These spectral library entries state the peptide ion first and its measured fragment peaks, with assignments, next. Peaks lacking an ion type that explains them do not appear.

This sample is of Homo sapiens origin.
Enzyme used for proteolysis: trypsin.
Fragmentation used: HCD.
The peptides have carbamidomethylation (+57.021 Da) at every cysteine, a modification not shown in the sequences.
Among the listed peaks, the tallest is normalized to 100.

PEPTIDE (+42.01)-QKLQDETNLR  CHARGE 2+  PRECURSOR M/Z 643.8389
143.08 3 a1
175.12 30 y1
242.15 3 LQ internal
281.16 26 b2-H2O
282.15 32 b2-NH3
288.20 6 y2
299.17 4 b2
385.22 3 y3-NH3
394.25 6 b3-H2O
395.23 9 b3-NH3
402.25 5 y3
412.26 11 b3
429.21 3 y7-H2O++
503.29 18 y4
523.29 4 b4-NH3
558.81 6 y9++
614.33 5 y5-H2O
632.34 36 y5
634.84 25 precursor-H2O++
637.33 3 b5-H2O
747.36 45 y6
857.41 9 y7-H2O
858.40 16 y7-NH3
875.42 60 y7
971.48 3 y8-NH3
988.51 100 y8
1116.61 3 y9
Certainty: 99%

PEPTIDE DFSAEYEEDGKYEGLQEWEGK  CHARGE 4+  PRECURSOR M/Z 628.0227
101.07 10 Q immonium
102.06 27 E immonium
120.08 28 F immonium
129.10 27 y1-H2O
131.08 17 SA-CO internal
136.08 55 Y immonium
147.11 10 y1
159.08 19 SA internal
159.09 12 W immonium
186.12 10 y2-H2O
201.09 7 AE internal
204.13 35 y2
235.11 100 a2
263.10 22 b2
265.12 12 EY-CO internal
288.12 11 SAE internal
293.11 13 EY internal
315.17 15 y3-H2O
316.13 6 EW internal
332.12 14 b3-H2O
333.18 15 y3
350.13 11 b3
379.68 8 y6-H2O++
403.16 13 b4-H2O
519.26 25 y4
532.20 5 b5-H2O
550.21 10 b5
630.29 8 y5-H2O
648.30 34 y5
712.35 7 y12++
759.33 21 y6-NH3
769.86 5 y13++
770.36 6 y13++ iso1
776.36 22 y6
825.38 6 y14-H2O++
825.87 7 y14-NH3++
834.38 7 y14++
890.39 6 y15-NH3++
898.90 7 y15++
946.46 11 y8
980.43 7 y16++
1075.51 6 y9
1238.57 11 y10
Certainty: 99%

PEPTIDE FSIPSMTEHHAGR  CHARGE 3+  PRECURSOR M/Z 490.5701
102.06 8 E immonium
104.05 14 M immonium
110.07 22 H immonium
120.08 89 F immonium
157.10 13 PS-CO internal
167.08 11 PS-H2O internal
173.13 16 SI-CO internal
175.12 44 y1
185.09 24 PS internal
201.12 8 SI internal
207.11 25 a2
232.14 9 y2
235.11 29 b2
303.18 18 y3
330.18 13 b3-H2O
374.84 12 y10+++
404.20 10 y7++
440.24 28 y4
469.71 18 y8++
513.23 44 y9++
552.76 12 y10-H2O++
561.76 100 y10++
577.29 25 y5
706.34 13 y6
807.39 25 y7
938.43 15 y8
1025.46 25 y9
1122.51 7 y10
Certainty: 85%

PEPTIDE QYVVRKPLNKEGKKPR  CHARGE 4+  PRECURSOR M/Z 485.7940
101.07 13 a1
102.05 6 E immonium
136.08 11 Y immonium
175.12 25 y1
272.17 17 y2
293.19 15 y5++
348.71 5 y6-H2O++
384.27 5 VRK internal
389.57 6 y10+++
391.19 17 b3
400.27 12 y3
478.78 5 y8++
481.29 54 precursor-H2O++++
481.54 100 precursor-NH3++++
481.79 88 precursor-NH3++++ iso1
517.32 21 y13+++
550.35 19 y14+++
550.68 23 y14+++ iso1
583.85 18 y10++
585.38 17 y5
604.70 6 y15+++
639.39 6 y11-NH3++
647.90 21 y11++
714.42 5 y6
Certainty: 99%